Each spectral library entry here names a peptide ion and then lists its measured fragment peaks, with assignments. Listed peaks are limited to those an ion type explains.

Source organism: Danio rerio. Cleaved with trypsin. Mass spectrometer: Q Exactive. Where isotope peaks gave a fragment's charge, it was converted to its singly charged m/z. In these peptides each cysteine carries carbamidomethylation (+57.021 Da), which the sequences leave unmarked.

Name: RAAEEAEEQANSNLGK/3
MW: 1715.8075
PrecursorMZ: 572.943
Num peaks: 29
101.07 168 Q immonium
102.06 784 E immonium
129.10 198 y1-H2O+
147.11 186 y1+
201.09 142 AE internal
202.08 100 NS internal
204.13 339 y2+
240.10 247 EQ-H2O internal
241.08 175 EE-H2O internal
258.11 98 EQ internal
259.09 109 EE internal
317.22 128 y3+
428.22 271 b4+
518.29 183 y5+
529.27 105 a5+
557.27 841 b5+
600.31 157 a6+
628.30 989 b6+
632.33 424 y6+
703.37 528 y7+
729.35 189 a7+
757.35 999 b7+
813.42 150 y8-H2O+
814.41 190 y8-NH3+
831.43 181 y8+
858.39 119 a8+
886.39 408 b8+
960.48 121 y9+
1014.45 95 b9+
Confidence: secure

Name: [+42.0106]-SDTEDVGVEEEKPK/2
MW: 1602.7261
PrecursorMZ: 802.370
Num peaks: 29
102.06 74 a1+
129.10 328 y1-H2O+
147.11 101 y1+
217.08 53 a2+
227.07 234 b2-H2O+
231.10 80 TE internal
240.13 105 EK-H2O internal
244.17 354 y2+
245.08 95 b2+
258.14 53 EK internal
259.09 69 EE internal
318.13 134 a3+
328.11 447 b3-H2O+
346.12 655 b3+
372.26 182 y3+
388.13 57 EEE internal
457.16 283 b4-H2O+
461.15 191 DTED internal
475.17 149 b4+
501.30 80 y4+
572.18 238 b5-H2O+
590.19 220 b5+
689.26 72 b6+
746.28 67 b7+
759.39 297 y6+
858.45 93 y7+
915.48 999 y8+
1014.55 336 y9+
1129.57 349 y10+
Confidence: secure

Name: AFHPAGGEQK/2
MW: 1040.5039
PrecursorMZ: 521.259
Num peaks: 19
102.06 69 E immonium
110.07 999 H immonium
120.08 93 F immonium
129.10 290 y1-H2O+
130.09 113 y1-NH3+
147.11 224 y1+
191.12 110 a2+
235.12 62 HP internal
257.16 62 y2-H2O+
258.14 117 y2-NH3+
275.17 61 y2+
338.16 322 b3-H2O+
356.17 435 b3+
518.25 106 y5+
589.29 104 y6+
686.35 917 y7+
767.34 64 b8+
805.39 125 y8-H2O+
823.40 260 y8+
Confidence: secure

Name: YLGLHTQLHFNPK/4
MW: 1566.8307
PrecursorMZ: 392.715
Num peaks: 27
110.07 338 H immonium
120.08 108 F immonium
129.10 132 y1-H2O+
130.09 43 y1-NH3+
136.08 999 Y immonium
143.12 127 LG-CO internal
147.11 73 y1+
171.11 39 LG internal
226.15 57 y2-H2O+
230.11 23 TQ internal
239.11 21 HT internal
244.17 153 y2+
249.16 128 a2+
251.15 29 LH internal
358.21 37 y3+
480.26 24 LHTQ internal
505.28 75 y4+
642.34 96 y5+
755.42 24 y6+
984.52 114 y8+
1103.57 174 y9-H2O+
1121.58 286 y9+
1216.66 22 y10-H2O+
1234.67 29 y10+
1273.68 56 y11-H2O+
1291.69 230 y11+
1404.77 61 y12+
Confidence: secure